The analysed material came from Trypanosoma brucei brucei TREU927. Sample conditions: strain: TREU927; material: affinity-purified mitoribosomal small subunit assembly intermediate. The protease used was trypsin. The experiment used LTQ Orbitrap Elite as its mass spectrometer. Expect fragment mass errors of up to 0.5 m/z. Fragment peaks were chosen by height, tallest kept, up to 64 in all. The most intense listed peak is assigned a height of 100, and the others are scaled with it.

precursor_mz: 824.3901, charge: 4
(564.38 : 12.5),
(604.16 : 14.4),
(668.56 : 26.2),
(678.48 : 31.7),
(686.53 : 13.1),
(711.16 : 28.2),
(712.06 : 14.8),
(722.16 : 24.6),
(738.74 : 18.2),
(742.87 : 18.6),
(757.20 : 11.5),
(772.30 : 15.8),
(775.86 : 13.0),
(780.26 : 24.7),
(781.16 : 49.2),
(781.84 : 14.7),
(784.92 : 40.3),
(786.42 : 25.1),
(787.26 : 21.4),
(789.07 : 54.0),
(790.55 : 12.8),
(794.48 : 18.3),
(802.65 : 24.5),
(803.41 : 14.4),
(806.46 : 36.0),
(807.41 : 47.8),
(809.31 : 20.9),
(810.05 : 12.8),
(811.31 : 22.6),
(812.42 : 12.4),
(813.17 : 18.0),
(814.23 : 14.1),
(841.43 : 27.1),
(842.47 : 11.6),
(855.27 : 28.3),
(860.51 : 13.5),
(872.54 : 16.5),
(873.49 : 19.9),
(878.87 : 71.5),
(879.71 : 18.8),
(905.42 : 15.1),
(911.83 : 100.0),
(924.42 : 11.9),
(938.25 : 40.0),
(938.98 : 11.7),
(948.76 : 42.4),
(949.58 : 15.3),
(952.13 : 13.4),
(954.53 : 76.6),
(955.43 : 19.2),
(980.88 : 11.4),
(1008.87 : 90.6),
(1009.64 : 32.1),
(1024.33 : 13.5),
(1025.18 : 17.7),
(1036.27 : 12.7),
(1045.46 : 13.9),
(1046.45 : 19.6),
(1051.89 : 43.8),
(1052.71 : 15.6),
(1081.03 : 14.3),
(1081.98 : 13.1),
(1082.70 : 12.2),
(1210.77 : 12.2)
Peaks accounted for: -
Candidate sequences: no peptide assigned
Observed mass: 3293.531 Da